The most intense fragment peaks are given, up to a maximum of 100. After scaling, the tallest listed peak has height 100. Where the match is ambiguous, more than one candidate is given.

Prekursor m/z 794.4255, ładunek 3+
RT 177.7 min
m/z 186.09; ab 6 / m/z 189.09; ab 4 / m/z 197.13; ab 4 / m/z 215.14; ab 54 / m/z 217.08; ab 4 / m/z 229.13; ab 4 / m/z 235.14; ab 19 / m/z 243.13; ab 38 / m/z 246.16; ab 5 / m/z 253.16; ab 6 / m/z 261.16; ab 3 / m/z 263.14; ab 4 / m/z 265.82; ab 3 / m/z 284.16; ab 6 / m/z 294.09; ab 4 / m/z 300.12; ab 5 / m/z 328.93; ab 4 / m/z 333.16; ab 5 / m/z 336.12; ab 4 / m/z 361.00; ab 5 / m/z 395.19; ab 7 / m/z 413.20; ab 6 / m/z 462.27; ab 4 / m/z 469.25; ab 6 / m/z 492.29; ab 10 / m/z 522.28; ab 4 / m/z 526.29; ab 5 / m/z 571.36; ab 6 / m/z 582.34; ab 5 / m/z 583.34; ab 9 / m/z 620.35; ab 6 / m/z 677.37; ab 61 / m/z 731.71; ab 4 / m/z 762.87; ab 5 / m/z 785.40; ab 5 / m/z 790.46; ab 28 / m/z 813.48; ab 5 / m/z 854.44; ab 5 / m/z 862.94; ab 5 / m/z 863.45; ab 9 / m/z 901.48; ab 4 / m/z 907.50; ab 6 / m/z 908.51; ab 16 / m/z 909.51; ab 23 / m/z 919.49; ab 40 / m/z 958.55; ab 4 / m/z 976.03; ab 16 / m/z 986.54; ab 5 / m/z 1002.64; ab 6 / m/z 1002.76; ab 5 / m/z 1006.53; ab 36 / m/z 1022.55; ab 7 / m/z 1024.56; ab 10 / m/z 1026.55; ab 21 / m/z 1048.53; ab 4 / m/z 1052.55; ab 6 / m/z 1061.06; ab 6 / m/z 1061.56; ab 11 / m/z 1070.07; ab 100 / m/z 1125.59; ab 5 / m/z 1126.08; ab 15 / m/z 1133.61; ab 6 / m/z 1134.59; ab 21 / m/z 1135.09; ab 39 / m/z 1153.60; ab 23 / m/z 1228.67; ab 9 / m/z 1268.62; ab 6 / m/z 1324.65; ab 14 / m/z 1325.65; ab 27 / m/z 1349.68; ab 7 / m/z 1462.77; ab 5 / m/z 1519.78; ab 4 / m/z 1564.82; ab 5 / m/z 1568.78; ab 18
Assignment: IESTIIRPNGFFSEIGQFVAR 99%
Share of listed intensity explained: 69%
Bonds covered: 14 of 20
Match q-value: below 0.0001
Protein match: NAD(P)-binding domain-containing protein (CT0483, Q8KF49)
Residues: 147-167
Taxon: Chlorobaculum tepidum
Labelled peaks: y2 = 246.16 | y4 = 492.29 | y5 = 620.35 | y6 = 677.37 | y7 = 790.46 | y8 = 919.49 | y9 = 1006.53 | y10 = 1153.60 | y14 = 1568.78 | y15++ = 862.94 | y17++ = 976.03 | y18++ = 1026.55 | y19++ = 1070.07 | y20++ = 1134.59 | b2 = 243.13 | b7 = 813.48 | b11 = 1228.67 | b13 = 1462.77 | y2-NH3 = 229.13 | y15-NH3++ = 854.44 | y19-H2O++ = 1061.06 | y19-NH3++ = 1061.56 | y20-H2O++ = 1125.59 | y20-NH3++ = 1126.08 | b4-H2O = 413.20 | b5-H2O = 526.29 | a2 = 215.14 | int GQ = 186.09 | int ST = 189.09 | int ES = 217.08 | int GQF = 333.16 | y15++ isotope = 863.45 | y20++ isotope = 1135.09

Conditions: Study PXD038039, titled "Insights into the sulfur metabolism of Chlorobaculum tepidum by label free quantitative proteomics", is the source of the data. Organism: Chlorobaculum tepidum TLS. The sample: material: whole cell lysate; time: 20 hours post incubation. Proteins were cut into peptides with trypsin. The spectra were recorded with HCD fragmentation.